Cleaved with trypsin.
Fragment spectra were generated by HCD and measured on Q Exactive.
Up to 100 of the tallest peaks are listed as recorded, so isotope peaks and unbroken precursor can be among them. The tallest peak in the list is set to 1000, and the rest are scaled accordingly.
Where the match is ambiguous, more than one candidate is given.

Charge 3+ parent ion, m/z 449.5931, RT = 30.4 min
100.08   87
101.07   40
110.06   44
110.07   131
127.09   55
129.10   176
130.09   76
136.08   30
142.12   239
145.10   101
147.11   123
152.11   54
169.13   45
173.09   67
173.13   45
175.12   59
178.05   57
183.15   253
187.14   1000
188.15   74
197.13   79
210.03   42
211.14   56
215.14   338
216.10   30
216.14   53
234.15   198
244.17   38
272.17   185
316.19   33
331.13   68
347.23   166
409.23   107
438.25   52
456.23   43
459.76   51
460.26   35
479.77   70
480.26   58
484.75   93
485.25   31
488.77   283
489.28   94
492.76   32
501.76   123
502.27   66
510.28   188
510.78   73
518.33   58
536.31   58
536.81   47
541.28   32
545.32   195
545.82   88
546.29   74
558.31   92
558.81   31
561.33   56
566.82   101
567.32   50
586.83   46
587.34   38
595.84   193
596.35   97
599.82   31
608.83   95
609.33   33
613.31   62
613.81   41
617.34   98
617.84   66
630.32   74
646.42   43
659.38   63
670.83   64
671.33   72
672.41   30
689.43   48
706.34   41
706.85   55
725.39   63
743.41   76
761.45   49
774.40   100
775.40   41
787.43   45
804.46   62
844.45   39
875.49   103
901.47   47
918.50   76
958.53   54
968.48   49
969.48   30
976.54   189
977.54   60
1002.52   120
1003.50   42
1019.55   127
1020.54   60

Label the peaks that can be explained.
y1-H2O at 129.10; y1-NH3 at 130.09; y1 at 147.11; a2 at 187.14; a2+i at 188.15; b2-H2O at 197.13; b2 at 215.14; internal TN at 216.10; y2-H2O at 216.14; y2 at 234.15; internal TIT at 316.19; internal TND at 331.13; y3 at 347.23; y8^2 at 459.76; y8^2+i at 460.26; y9-NH3^2 at 501.76; y9-NH3^2+i at 502.27; y9^2 at 510.28; y9^2+i at 510.78; y10-NH3^2 at 558.31; y10-NH3^2+i at 558.81; y5 at 561.33; y10^2 at 566.82; y10^2+i at 567.32; y11-NH3^2 at 608.83; y11-NH3^2+i at 609.33; y11^2 at 617.34; y11^2+i at 617.84; y6-NH3 at 672.41; y6 at 689.43; y7-NH3 at 787.43; y7 at 804.46; y8-NH3 at 901.47; y8 at 918.50; y9-NH3 at 1002.52; y9 at 1019.55

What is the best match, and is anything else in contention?
ITITNDKGR[Deamidated]LSK
Probability: 90%
Could also be: none in contention

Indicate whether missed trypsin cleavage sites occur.
Cleavage was missed after K7, for a total of 1.

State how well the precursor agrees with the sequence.
Calculation gives m/z 449.5928, hence an error of +0.7 ppm.

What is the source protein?
Heat shock-related 70 kDa protein 2 (HSPA2, P54652), residues 504 to 515 (other genes whose proteins hold it: 4).